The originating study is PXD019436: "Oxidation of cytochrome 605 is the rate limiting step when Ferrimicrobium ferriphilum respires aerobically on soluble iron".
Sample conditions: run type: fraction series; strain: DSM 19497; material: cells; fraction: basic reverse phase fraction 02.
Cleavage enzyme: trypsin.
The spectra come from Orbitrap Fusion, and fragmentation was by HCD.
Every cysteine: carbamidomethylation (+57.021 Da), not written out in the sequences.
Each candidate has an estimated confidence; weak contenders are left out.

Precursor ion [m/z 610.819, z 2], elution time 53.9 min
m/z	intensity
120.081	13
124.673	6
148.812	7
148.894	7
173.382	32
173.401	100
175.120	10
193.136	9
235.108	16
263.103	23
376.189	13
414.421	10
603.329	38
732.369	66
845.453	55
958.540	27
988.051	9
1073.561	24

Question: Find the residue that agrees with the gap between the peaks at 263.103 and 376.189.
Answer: The gap amounts to 113.086; the matching residue is leucine or isoleucine (L/I) at residue mass 113.084.

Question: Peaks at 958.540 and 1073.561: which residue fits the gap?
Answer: Gap 115.021: aspartate (D), residue mass 115.027.

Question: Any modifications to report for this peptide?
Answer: No reportable modification.

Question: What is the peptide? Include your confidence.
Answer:
- FDLLEWLER 99%

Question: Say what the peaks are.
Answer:
732.369 → y5
845.453 → y6
603.329 → y4
958.540 → y7
1073.561 → y8
263.103 → b2
235.108 → a2
120.081 → immonium F
376.189 → b3
175.120 → y1

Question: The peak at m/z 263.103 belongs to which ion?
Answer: The ion b2 gives the peak at m/z 263.103; it corresponds to the first 2 residues (FD), charge 1+.

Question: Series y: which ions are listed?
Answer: y1, y4, y5, y6, y7 and y8.

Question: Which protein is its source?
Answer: Vegetative protein 296 (sufC1, A0A0D8FYZ6), residues 123 to 131.

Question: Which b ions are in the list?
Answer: b2 and b3.